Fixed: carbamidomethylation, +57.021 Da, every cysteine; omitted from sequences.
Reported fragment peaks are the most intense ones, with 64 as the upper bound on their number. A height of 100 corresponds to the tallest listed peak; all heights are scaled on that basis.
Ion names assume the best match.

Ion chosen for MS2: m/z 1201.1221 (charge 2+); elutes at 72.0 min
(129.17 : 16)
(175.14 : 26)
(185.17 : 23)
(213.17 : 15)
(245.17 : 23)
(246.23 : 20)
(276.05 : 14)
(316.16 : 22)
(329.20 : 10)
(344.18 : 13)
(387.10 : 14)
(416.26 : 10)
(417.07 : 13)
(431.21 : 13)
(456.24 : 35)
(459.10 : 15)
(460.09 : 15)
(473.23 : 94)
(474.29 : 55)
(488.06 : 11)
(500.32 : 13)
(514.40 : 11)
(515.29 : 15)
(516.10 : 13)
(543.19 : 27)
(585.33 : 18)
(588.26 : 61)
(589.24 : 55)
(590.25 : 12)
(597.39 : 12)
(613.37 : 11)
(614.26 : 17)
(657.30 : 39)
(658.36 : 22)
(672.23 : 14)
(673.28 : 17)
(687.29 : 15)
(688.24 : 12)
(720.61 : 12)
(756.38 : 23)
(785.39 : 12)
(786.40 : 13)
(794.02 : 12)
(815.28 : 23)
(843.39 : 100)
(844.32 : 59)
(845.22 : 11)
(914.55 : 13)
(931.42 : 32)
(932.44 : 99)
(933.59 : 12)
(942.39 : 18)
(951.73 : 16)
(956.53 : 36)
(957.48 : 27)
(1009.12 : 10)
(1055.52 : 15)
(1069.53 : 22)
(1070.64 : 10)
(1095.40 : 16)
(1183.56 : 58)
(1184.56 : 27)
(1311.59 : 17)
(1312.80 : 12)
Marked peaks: [(175.14, "y1 +R"), (456.24, "y4 +PIA"), (543.19, "y5 +S"), (657.30, "y6 +N"), (756.38, "y7 +V"), (843.39, "y8 +S"), (956.53, "y9 +I"), (1069.53, "y10 +L"), (1183.56, "y11 +N"), (1311.59, "y12 +Q"), (720.61, "y13^2+ +K"), (794.02, "y14^2+ +F"), (951.73, "y17^2+ +EAD"), (1009.12, "y18^2+ +D"), (213.17, "b2 +IV"), (500.32, "b5 +GDD"), (815.28, "b8 +EAD"), (185.17, "a2"), (672.23, "a7"), (844.32, "y8 isotope"), (957.48, "y9 isotope"), (1070.64, "y10 isotope"), (1184.56, "y11 isotope")]
What it could be:
1) IVGDDEADFKQNLISVNSPIAR (prob. 99%)
Chemical formula: C104H169N29O36 | Precursor error: +0.5 ppm | Matched intensity: 42% | Bond coverage: 15 of 21 | Neutral mass: 2400.230 Da | Residues the ladder does not order: I1-V2, G3-D4, E6-D8, P19-A21

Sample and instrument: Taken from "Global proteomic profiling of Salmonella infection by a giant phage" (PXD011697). The sample was taken from Salmonella phage SPN3US. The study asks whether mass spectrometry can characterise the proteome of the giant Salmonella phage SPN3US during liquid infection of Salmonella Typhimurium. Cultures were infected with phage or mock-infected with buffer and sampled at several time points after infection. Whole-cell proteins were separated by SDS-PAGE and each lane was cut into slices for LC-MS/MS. Cells pelleted, boiled in SDS buffer, separated on 12% SDS-PAGE, each lane cut into six slices, reduced (TCEP), alkylated (iodoacetamide), trypsin digested in gel; HPLC-ESI-MS/MS on Orbitrap Fusion Lumos. The sample: material: cells; medium: M9CA medium with glucose. The protein sample was treated with trypsin for digestion. The mass spectrometer was Orbitrap Fusion Lumos. Fragments were measured at unit resolution, so match them within 0.5 m/z.